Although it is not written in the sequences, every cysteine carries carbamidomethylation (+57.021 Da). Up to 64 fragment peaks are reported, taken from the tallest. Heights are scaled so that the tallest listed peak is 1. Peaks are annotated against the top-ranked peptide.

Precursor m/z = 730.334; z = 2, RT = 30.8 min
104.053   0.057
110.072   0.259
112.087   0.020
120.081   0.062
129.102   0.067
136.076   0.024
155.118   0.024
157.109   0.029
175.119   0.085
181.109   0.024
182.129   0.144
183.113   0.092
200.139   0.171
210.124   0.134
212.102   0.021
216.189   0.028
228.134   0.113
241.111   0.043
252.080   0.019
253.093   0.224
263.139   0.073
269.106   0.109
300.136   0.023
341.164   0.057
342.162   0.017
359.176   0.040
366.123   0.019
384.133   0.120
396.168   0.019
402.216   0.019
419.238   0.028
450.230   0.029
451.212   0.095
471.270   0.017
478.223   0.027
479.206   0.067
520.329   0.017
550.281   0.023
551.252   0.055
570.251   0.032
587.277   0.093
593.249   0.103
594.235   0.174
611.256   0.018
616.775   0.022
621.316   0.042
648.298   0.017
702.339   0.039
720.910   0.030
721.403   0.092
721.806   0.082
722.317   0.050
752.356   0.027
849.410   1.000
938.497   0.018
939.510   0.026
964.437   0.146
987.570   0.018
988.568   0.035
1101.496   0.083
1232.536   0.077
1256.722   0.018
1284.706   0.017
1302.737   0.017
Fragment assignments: y2 at 263.139; y3 at 419.238; y4 at 550.281; y5 at 621.316; y6 at 752.356; y7 at 849.410; y8 at 964.437; y9 at 1101.496; y9++ at 551.252; y10 at 1232.536; y10++ at 616.775; b2 at 228.134; b3 at 359.176; b5 at 611.256; y3-NH3 at 402.216; b2-H2O at 210.124; b3-H2O at 341.164; b4-H2O at 478.223; b4-NH3 at 479.206; b5-H2O at 593.249; b5-NH3 at 594.235; a2 at 200.139; int(MH-CO) at 241.111; int(HD) at 253.093; int(MH) at 269.106; int(PMA) at 300.136; int(MHD) at 384.133; int(PMAMR) at 587.277; imm. M at 104.053; imm. H at 110.072; imm. R-NH3 at 112.087; imm. F at 120.081
Candidate sequences:
  QVMHDPMAMRPF, probability 0.99
Mods: none | Molecular formula: C63H98N18O16S3 | Calculated monoisotopic mass: 1458.6570 Da | Explained intensity: 74% | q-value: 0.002

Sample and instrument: The specimen is from Echinococcus multilocularis. Conditions of this sample: material: metacestode vesicle tissue; method: nanoLC C18, Q Exactive, data-dependent label-free. Digestion enzyme: trypsin. Fragmentation = HCD.